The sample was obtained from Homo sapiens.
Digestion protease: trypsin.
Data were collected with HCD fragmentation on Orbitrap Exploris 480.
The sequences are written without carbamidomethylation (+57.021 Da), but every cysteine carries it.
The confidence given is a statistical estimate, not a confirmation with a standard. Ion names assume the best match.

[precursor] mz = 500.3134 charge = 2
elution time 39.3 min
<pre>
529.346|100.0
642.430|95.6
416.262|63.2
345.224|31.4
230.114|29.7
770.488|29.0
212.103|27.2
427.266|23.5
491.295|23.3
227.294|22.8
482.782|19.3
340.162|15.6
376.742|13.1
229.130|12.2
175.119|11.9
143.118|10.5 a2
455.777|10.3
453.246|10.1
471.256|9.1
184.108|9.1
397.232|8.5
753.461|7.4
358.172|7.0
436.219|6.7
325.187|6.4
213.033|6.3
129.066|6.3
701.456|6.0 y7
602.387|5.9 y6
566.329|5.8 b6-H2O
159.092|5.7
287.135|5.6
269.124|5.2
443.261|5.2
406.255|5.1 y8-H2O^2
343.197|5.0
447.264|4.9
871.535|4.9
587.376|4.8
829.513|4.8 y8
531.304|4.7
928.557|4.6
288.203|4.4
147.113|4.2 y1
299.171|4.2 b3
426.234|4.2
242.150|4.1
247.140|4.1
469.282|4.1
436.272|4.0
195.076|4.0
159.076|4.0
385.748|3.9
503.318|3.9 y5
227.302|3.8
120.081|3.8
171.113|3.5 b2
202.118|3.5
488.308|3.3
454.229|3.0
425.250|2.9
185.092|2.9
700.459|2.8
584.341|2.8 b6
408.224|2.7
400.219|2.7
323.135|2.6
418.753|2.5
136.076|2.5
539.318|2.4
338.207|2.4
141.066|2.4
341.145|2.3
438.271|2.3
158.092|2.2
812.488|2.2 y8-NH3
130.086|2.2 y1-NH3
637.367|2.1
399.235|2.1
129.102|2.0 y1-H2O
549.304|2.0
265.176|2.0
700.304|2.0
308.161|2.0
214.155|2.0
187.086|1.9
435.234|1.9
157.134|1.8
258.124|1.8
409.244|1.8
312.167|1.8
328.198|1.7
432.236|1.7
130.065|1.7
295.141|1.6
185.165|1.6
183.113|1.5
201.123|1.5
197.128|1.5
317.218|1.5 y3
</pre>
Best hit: GIQVVSVGIK (prob. 0.90)
Mods: none; Chemical formula: C45H82N12O13; Calculated mass: 998.6124 Da; Mass error: -0.2 ppm; Matched intensity: 8%; Bond coverage: 7 of 9; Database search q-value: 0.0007; Protein's organism: Homo sapiens; Termini: one end was not made by the enzyme; Residues whose order the peaks leave open: G1-I2, G8-I9